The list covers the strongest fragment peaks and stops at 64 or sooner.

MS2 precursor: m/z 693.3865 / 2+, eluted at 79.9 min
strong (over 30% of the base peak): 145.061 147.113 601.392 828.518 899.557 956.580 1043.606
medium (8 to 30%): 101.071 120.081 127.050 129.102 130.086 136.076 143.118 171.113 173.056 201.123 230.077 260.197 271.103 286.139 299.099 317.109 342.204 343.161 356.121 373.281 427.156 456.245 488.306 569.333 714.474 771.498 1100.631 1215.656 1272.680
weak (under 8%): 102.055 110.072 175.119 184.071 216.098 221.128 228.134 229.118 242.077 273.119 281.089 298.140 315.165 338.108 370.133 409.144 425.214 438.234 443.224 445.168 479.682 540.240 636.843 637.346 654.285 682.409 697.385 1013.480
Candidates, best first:
* LGN[Deamidated]GSGAGGILDLLK, probability 0.99
Modified residues: deamidation on N3 | Chemical formula: C60H104N16O21 | Calculated mass: 1384.7562 Da | Precursor error: +1.6 ppm | Residues the ladder does not order: none
Peaks accounted for: int GS-H2O = 127.050, y1-H2O = 129.102, y1-NH3 = 130.086, a2 = 143.118, int GS = 145.061, y1 = 147.113, b2 = 171.113, int GN[Deamidated] = 173.056, int LD-CO = 201.123, int SGA = 216.098, int GGI = 228.134, int LD = 229.118, int GN[Deamidated]G = 230.077, y2 = 260.197, int GSGA = 273.119, b3 = 286.139, a4 = 315.165, int GN[Deamidated]GS = 317.109, int ILD = 342.204, b4 = 343.161, y3 = 373.281, y4 = 488.306, b7-H2O = 540.240, y5 = 601.392, y14^2 = 636.843, y14^2 iso1 = 637.346, b9-H2O = 654.285, y6 = 714.474, y7 = 771.498, y8 = 828.518, y9 = 899.557, y10 = 956.580, b12 = 1013.480, y11 = 1043.606, y12 = 1100.631, y13 = 1215.656, y14 = 1272.680

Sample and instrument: The material is from Homo sapiens. The study investigates how ZNF384 fusion oncoproteins drive lineage-ambiguous acute leukemia. Here, RIME (rapid immunoprecipitation mass spectrometry of endogenous proteins) identifies chromatin-bound interaction partners of ZNF384 fusion proteins and wild-type ZNF384 compared with empty-vector controls, in triplicate. enzyme=trypsin. Spectra were recorded on Q Exactive using HCD fragmentation.